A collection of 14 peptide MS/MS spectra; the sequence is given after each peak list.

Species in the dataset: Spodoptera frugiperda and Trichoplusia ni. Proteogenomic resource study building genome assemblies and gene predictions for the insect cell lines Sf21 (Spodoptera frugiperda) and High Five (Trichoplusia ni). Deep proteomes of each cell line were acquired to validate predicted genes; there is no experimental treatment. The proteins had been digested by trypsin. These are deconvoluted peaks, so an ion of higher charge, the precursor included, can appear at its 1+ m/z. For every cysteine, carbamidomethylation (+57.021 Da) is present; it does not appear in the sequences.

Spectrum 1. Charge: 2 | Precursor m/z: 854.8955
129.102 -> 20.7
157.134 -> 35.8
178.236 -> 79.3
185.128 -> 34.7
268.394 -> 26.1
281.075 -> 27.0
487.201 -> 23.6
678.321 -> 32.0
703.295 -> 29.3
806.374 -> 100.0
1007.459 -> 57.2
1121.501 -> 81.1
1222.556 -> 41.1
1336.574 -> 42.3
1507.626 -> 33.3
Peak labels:
  678.321 y6
  806.374 y8 +GA
  1007.459 y10 +NS
  1121.501 y11 +N
  1222.556 y12 +T
  1336.574 y13 +N
  185.128 b2 +LA
  1507.626 y15-17
  157.134 a2
Leading candidate: LASTNTNNSGANSNTSR
Estimated confidence: 0.90

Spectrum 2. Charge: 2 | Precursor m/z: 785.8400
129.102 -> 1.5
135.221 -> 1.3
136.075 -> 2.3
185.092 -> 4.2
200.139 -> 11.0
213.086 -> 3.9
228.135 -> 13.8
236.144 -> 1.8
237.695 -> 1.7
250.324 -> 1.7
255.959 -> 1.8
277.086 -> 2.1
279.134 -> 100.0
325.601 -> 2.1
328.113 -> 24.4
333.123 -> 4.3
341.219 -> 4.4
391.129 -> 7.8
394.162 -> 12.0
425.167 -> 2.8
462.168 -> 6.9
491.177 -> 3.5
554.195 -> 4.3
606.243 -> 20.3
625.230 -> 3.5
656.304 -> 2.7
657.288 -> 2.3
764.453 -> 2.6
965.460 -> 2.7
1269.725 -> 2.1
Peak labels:
  279.134 y2 +PY
  394.162 y3 +D
  606.243 y5 +PD
  228.135 b2 +NL
  341.219 b3 +I
  491.177 y4-18
  656.304 b6-17
  200.139 a2
  185.092 PD-28 internal
  213.086 PD internal
  277.086 M(ox)E internal
  328.113 PDD internal
  333.123 ANM(ox) internal
  391.129 NM(ox)E internal
  425.167 PDDP internal
  462.168 ANM(ox)E internal
  554.195 NM(ox)EY internal
  136.075 imm(Y)
Leading candidate: NLIANM(ox)EYPDDPY
Estimated confidence: 0.90

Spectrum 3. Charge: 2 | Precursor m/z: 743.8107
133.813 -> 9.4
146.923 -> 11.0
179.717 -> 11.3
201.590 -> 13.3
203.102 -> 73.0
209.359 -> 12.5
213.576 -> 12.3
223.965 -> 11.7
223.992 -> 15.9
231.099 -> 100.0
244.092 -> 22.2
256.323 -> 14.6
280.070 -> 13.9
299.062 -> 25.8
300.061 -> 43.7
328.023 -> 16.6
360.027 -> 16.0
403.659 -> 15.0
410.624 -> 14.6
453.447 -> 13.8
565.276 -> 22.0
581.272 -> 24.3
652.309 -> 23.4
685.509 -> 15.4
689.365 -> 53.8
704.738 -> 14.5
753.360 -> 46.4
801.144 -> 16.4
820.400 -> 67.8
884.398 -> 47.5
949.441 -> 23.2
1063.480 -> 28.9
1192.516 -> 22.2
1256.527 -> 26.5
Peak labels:
  581.272 y5
  652.309 y6 +A
  753.360 y7 +T
  884.398 y8 +M
  1256.527 y11 +ENE
  231.099 b2 +TE
  820.400 y8-64
  949.441 y9-64
  1063.480 y10-64
  203.102 a2
Leading candidate: TEENEMTASM(ox)TAR
Estimated confidence: 0.90

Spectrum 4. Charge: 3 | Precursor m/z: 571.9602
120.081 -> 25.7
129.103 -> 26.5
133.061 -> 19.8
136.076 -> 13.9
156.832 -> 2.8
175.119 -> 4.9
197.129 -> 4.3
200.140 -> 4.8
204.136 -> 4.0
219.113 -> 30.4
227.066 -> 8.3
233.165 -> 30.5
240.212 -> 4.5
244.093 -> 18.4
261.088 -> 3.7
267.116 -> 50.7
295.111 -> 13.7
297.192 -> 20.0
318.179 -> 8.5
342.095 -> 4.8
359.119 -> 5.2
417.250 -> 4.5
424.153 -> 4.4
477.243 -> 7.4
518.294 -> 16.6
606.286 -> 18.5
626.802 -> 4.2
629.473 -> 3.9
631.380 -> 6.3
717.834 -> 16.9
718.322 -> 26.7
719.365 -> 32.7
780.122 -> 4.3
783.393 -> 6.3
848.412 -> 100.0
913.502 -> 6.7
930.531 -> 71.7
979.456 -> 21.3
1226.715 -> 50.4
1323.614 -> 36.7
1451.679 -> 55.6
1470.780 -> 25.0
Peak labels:
  204.136 y2 +GK
  318.179 y3 +N
  417.250 y4 +V
  518.294 y5 +T
  631.380 y6 +L
  930.531 y9 +PTT
  1226.715 y12 +PAK
  1470.780 y14 +DE
  244.093 b2 +DQ
  359.119 b3 +D
  129.103 y1-18
  913.502 y9-17
  227.066 b2-17
  342.095 b3-17
  297.192 PAK internal
Leading candidate: DQDEPAKPTTLTVNGK
Estimated confidence: 0.99

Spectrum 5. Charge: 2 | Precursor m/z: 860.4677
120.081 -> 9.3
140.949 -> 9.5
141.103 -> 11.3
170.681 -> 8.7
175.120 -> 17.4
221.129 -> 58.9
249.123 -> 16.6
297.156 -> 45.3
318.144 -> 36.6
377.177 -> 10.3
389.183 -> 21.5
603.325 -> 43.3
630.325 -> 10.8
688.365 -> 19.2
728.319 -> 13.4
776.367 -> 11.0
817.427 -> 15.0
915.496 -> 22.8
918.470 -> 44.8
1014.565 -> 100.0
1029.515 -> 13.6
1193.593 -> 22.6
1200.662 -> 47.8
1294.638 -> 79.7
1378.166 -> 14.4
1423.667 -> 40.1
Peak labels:
  688.365 y6
  915.496 y8 +NL
  1014.565 y9 +V
  1200.662 y11 +SV
  249.123 b2 +TF
  318.144 b3-18
  389.183 b4-18
  221.129 a2
  120.081 imm(F)
Leading candidate: TFSALSVVNLANNEIK
Estimated confidence: 0.90

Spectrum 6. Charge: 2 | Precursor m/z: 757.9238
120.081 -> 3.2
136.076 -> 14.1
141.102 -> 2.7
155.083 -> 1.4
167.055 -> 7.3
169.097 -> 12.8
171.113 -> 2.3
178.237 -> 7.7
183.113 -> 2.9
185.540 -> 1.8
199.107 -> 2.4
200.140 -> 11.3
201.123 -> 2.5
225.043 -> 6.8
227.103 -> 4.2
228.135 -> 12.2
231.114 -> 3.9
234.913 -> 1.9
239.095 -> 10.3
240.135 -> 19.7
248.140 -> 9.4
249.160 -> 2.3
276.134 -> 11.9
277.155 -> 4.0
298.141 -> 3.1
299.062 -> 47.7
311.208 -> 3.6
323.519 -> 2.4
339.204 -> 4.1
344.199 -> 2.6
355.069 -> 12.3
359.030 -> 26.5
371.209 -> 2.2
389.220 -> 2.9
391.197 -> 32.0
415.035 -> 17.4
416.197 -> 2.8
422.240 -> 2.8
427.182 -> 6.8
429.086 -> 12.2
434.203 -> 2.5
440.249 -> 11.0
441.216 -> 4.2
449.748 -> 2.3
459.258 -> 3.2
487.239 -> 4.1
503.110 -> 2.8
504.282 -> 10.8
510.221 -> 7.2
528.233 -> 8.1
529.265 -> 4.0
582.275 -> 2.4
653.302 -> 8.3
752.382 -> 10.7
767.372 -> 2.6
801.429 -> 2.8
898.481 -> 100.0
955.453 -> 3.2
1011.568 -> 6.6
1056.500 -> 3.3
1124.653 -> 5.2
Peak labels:
  801.429 y7
  898.481 y8 +P
  449.748 y8(2+)
  1011.568 y9 +L
  1124.653 y10 +L
  228.135 b2 +NL
  391.197 b3 +Y
  504.282 b4 +L
  200.140 a2
  582.275 PPCNL internal
  136.076 imm(Y)
Leading candidate: NLYLLPPCNLAVK
Estimated confidence: 0.90

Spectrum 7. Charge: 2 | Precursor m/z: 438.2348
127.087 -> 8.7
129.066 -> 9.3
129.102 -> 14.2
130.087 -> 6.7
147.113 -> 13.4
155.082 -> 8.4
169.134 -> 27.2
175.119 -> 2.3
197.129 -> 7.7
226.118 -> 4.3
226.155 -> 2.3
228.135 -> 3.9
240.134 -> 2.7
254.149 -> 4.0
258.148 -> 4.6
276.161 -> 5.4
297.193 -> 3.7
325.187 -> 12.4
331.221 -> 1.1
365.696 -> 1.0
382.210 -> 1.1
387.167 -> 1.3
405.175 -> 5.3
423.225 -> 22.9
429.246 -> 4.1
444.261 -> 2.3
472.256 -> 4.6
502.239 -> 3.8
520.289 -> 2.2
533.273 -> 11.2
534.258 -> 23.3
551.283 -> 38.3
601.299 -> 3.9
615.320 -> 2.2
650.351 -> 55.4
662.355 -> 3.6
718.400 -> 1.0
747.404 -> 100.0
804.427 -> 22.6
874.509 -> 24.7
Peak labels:
  147.113 y1 +K
  423.225 y3 +FE
  551.283 y4 +Q
  650.351 y5 +V
  747.404 y6 +P
  804.427 y7 +G
  129.066 b2 +AG
  226.118 b3 +P
  325.187 b4 +V
  129.102 y1-18
  130.087 y1-17
  258.148 y2-18
  533.273 y4-18
  534.258 y4-17
  365.696 y6-17(2+)
  297.193 a4
  127.087 GP-28 internal
  155.082 GP internal
  169.134 PV-28 internal
  197.129 PV internal
  228.135 VQ internal
  254.149 GPV internal
  382.210 GPVQ internal
  387.167 QFE-18 internal
  405.175 QFE internal
  472.256 PVQF internal
  601.299 PVQFE internal
Leading candidate: AGPVQFEK
Estimated confidence: 0.99

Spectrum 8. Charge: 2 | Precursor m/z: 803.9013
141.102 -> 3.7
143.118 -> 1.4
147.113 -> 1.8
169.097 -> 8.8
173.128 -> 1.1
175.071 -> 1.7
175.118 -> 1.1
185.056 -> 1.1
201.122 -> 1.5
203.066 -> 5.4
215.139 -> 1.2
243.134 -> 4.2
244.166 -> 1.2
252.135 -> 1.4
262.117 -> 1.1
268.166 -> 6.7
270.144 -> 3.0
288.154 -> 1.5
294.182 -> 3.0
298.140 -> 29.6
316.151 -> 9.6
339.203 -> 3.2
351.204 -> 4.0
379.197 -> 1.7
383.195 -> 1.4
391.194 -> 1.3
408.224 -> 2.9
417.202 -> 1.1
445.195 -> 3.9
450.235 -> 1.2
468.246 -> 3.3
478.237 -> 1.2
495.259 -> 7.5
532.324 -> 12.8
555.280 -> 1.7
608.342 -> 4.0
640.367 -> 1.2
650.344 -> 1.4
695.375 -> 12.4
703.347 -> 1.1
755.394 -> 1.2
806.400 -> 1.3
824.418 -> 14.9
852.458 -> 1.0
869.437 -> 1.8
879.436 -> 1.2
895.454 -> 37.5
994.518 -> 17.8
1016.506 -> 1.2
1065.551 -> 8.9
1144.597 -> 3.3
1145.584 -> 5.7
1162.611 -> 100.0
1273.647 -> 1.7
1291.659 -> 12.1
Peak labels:
  147.113 y1 +K
  294.182 y2 +F
  408.224 y3 +N
  495.259 y4 +S
  608.342 y5 +L
  695.375 y6 +S
  824.418 y7 +E
  895.454 y8 +A
  994.518 y9 +V
  1065.551 y10 +A
  1162.611 y11 +P
  1291.659 y12 +E
  203.066 b2 +DS
  316.151 b3 +I
  445.195 b4 +E
  391.194 y3-17
  478.237 y4-17
  806.400 y7-18
  1144.597 y11-18
  1145.584 y11-17
  1273.647 y12-18
  185.056 b2-18
  298.140 b3-18
  175.071 a2
  288.154 a3
  417.202 a4
  141.102 PA-28 internal
  169.097 PA internal
  173.128 SI-28 internal
  201.122 SI internal
  215.139 IE-28 internal
  243.134 IE internal
  262.117 NF internal
  268.166 PAV internal
  339.203 PAVA internal
  468.246 PAVAE internal
  555.280 PAVAES internal
Leading candidate: DSIEPAVAESLSNFK
Estimated confidence: 0.99

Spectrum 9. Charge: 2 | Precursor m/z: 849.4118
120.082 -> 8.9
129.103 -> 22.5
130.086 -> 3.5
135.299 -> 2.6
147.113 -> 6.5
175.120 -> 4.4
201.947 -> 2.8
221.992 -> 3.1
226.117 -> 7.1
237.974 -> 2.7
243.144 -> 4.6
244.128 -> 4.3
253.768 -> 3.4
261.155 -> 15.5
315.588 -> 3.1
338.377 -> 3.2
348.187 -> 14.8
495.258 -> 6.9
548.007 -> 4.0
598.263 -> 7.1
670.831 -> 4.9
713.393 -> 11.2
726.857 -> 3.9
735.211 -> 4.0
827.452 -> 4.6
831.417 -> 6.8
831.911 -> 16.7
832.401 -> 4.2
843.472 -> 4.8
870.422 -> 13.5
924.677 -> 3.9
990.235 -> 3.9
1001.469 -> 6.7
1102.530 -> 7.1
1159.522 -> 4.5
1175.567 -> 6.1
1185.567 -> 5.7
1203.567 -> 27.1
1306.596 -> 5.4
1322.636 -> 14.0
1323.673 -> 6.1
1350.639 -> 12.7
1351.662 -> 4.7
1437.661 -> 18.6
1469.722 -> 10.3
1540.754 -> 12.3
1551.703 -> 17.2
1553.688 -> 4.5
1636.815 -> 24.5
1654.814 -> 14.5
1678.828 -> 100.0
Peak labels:
  147.113 y1 +K
  261.155 y2 +N
  348.187 y3 +S
  495.258 y4 +F
  670.831 y11(2+)
  1469.722 y12 +E
  870.422 b7
  1001.469 b8 +M
  1102.530 b9 +T
  1203.567 b10 +T
  1350.639 b11 +F
  1437.661 b12 +S
  1551.703 b13 +N
  129.103 y1-18
  130.086 y1-17
  243.144 y2-18
  244.128 y2-17
  1322.636 y11-18
  1185.567 b10-18
  1175.567 a10
  120.082 imm(F)
Leading candidate: LDEIRNEMTTFSNK
Estimated confidence: 0.99

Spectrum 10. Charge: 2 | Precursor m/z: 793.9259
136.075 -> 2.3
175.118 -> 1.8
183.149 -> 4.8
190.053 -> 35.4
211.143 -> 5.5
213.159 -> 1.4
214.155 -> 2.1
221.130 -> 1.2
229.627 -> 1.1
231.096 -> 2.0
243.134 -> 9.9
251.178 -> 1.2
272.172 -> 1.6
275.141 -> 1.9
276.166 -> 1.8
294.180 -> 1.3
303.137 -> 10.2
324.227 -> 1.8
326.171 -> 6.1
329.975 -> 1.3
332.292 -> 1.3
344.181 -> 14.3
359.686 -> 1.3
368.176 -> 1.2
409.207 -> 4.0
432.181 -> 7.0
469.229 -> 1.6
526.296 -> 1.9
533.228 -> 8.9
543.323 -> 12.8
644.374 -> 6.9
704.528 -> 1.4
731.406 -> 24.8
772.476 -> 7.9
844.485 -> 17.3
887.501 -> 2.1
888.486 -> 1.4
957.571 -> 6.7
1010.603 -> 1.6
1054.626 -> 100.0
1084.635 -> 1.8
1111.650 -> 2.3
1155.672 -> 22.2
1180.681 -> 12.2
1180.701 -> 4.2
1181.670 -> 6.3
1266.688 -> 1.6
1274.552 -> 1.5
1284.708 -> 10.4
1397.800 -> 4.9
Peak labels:
  175.118 y1 +R
  276.166 y2 +T
  543.323 y5 +PGL
  644.374 y6 +T
  731.406 y7 +S
  844.485 y8 +I
  957.571 y9 +I
  1054.626 y10 +P
  1155.672 y11 +T
  1284.708 y12 +E
  1397.800 y13 +I
  190.053 b1 +(ac)-M(ox)
  303.137 b2 +I
  432.181 b3 +E
  533.228 b4 +T
  526.296 y5-17
  1266.688 y12-18
  469.229 b4-64
  275.141 a2
  183.149 PI-28 internal
  211.143 PI internal
  231.096 ET internal
  243.134 IE internal
  324.227 PII internal
  326.171 IET-18 internal
  344.181 IET internal
Leading candidate: (ac)-M(ox)IETPIISTPGLTR
Estimated confidence: 0.99

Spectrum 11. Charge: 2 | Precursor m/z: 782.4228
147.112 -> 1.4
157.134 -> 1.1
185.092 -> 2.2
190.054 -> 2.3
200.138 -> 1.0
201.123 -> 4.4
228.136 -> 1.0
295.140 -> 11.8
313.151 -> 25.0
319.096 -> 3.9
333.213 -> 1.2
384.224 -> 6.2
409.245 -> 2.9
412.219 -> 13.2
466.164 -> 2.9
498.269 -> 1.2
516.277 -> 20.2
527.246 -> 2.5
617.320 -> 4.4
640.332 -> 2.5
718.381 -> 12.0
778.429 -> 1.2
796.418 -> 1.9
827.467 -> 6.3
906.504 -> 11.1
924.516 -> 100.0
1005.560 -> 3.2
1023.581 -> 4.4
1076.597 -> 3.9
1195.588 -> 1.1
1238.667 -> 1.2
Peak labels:
  147.112 y1 +K
  516.277 y5
  617.320 y6 +T
  827.467 y8 +PL
  924.516 y9 +P
  1023.581 y10 +V
  1238.667 y12 +SQ
  640.332 b6
  498.269 y5-18
  906.504 y9-18
  1005.560 y10-18
  201.123 a2
  185.092 PS internal
  200.138 QV-28 internal
  228.136 QV internal
  295.140 PSQ-18 internal
  313.151 PSQ internal
  409.245 PPLT internal
  412.219 PSQV internal
Leading candidate: DIPSQVPPLTPGTNK
Estimated confidence: 0.99

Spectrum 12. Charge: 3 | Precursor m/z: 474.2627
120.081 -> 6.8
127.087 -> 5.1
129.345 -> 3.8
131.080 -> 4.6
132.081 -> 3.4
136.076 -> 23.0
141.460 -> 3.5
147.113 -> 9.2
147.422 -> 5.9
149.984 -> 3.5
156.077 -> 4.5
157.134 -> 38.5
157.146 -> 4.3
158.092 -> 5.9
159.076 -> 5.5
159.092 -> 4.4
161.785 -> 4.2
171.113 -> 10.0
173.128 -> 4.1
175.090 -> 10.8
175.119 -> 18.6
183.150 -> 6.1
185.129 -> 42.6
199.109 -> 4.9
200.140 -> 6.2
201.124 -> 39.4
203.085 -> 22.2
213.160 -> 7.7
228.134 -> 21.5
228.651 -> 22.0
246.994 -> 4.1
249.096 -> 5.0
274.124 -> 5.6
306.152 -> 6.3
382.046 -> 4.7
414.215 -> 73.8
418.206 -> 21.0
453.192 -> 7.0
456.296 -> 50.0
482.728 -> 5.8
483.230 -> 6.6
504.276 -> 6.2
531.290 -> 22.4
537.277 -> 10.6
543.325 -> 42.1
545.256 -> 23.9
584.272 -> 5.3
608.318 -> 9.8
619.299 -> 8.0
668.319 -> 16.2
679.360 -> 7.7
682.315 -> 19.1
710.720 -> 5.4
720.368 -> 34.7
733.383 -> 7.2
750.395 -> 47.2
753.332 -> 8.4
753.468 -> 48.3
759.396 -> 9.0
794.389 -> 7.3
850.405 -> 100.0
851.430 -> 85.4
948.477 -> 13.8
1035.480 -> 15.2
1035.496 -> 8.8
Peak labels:
  175.119 y1 +R
  456.296 y4 +PLA
  228.651 y4(2+)
  543.325 y5 +S
  753.468 y7 +PL
  159.076 b2 +AS
  537.277 b5 +LQH
  668.319 b6 +M
  158.092 y1-17
  948.477 b9-17
  131.080 a2
Leading candidate: ASLQHMPLSPLAR
Estimated confidence: 0.99

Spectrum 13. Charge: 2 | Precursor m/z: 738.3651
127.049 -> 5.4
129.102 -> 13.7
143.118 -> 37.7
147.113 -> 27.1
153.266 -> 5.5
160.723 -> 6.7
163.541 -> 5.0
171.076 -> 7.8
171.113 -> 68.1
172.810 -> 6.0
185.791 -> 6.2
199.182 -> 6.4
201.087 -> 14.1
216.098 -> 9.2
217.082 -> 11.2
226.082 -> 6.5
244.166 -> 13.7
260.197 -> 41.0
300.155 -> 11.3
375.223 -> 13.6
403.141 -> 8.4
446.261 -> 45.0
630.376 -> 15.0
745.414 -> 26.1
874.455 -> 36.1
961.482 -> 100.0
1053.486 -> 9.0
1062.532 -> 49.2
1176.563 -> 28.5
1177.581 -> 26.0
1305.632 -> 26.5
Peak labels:
  147.113 y1 +K
  260.197 y2 +L
  375.223 y3 +D
  446.261 y4 +A
  630.376 y6 +AI
  745.414 y7 +D
  874.455 y8 +E
  961.482 y9 +S
  1062.532 y10 +T
  1176.563 y11 +N
  1305.632 y12 +E
  171.113 b2 +VA
  300.155 b3 +E
  129.102 y1-18
  143.118 a2
  201.087 AE internal
  216.098 NT internal
  217.082 SE internal
Leading candidate: VAENTSEDAIADLK
Estimated confidence: 0.99

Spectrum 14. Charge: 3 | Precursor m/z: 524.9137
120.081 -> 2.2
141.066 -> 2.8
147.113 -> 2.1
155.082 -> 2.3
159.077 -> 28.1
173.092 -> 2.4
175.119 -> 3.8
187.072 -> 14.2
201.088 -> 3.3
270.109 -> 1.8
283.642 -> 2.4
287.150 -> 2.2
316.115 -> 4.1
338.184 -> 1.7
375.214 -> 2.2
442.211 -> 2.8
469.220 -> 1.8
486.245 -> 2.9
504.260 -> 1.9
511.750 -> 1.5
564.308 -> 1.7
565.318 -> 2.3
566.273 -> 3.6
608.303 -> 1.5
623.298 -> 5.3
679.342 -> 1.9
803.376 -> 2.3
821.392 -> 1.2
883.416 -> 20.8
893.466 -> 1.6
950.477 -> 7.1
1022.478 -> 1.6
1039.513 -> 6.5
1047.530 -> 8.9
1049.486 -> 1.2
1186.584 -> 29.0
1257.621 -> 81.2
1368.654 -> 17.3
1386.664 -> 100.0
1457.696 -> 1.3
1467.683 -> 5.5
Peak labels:
  175.119 y1 +R
  338.184 y2 +Y
  469.220 y3 +M
  566.273 y4 +P
  283.642 y4(2+)
  623.298 y5 +G
  883.416 y7 +PY
  442.211 y7(2+)
  1039.513 y8 +R
  1186.584 y9 +F
  1257.621 y10 +A
  1386.664 y11 +E
  1457.696 y12 +A
  187.072 b2 +DA
  316.115 b3 +E
  511.750 y8-17(2+)
  1368.654 y11-18
  159.077 a2
  155.082 GP internal
  173.092 AE-28 internal
  201.088 AE internal
  375.214 AFR internal
  504.260 EAFR internal
  120.081 imm(F)
Leading candidate: DAEAFRPYGPMYR
Estimated confidence: 0.99